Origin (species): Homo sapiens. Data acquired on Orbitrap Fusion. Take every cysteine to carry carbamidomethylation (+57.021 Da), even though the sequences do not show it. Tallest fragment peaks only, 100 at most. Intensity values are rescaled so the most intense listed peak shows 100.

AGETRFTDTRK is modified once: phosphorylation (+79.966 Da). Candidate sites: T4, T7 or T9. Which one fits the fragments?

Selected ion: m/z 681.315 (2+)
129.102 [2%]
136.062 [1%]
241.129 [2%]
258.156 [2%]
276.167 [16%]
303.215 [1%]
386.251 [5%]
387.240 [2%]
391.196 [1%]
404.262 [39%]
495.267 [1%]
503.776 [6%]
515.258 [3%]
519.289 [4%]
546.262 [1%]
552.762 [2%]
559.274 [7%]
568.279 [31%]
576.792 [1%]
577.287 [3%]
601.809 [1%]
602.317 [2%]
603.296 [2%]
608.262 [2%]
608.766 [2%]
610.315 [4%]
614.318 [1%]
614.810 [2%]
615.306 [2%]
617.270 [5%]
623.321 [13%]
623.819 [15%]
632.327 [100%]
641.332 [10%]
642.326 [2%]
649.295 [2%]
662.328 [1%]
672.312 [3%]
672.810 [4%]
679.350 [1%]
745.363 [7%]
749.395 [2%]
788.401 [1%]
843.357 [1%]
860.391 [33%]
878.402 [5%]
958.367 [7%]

T7 accounts for y3 at 404.262, y4 at 519.289 and b8 at 958.367, which T9 cannot do. T7, not T4, is consistent with b5 at 515.258 and b6 at 662.328. The site of modification is T7; the peptide is AGETRFT(ph)DTRK.

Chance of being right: 0.98
Peaks accounted for:
129.102: y1-H2O
258.156: internal-TR
303.215: y2
386.251: y3-H2O
387.240: y3-NH3
404.262: y3
503.776: y8-H3PO4++
515.258: b5
519.289: y4
552.762: y8++
559.274: b10-H3PO4++
608.262: b10++
608.766: y9-NH3++
632.327: parent-H3PO4++
662.328: b6
672.312: parent-H2O++
672.810: parent-H2O++ isotope
745.363: b7-H3PO4
749.395: y6-H3PO4
860.391: b8-H3PO4
958.367: b8